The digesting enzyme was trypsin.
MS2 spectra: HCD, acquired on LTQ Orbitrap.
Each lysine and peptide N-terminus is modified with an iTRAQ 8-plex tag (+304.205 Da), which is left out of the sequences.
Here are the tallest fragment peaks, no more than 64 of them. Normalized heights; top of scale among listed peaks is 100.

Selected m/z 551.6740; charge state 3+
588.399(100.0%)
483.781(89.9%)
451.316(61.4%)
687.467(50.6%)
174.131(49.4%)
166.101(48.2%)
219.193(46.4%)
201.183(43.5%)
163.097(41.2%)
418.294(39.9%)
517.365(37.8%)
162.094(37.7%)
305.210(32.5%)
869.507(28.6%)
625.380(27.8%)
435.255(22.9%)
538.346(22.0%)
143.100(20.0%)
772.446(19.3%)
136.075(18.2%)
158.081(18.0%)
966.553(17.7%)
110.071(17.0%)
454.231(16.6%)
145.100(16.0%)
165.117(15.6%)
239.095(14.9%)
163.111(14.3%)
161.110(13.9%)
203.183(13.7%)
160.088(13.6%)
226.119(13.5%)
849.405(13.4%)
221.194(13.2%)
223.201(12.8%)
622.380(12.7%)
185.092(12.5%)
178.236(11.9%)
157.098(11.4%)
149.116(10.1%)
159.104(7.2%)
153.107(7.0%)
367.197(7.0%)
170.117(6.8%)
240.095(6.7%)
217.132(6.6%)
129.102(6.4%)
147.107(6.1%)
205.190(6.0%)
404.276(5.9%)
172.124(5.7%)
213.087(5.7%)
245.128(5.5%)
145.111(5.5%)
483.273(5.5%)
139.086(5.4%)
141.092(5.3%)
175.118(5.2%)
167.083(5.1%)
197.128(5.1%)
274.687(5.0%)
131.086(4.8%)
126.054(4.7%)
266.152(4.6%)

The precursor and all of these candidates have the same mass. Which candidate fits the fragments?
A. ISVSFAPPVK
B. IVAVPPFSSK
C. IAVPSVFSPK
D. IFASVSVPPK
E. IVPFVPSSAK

B, sequence IVAVPPFSSK.

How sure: near certain, 99%
Fragment assignments: [(588.399, "b3+"), (483.781, "y6++"), (451.316, "y1+"), (687.467, "b4+"), (418.294, "b1+"), (517.365, "b2+"), (305.210, "intact tag"), (869.507, "y5+"), (625.380, "y3+"), (435.255, "y5++"), (538.346, "y2+"), (772.446, "y4+"), (966.553, "y6+"), (217.132, "int. PF-CO"), (245.128, "int. PF"), (197.128, "int. VP")]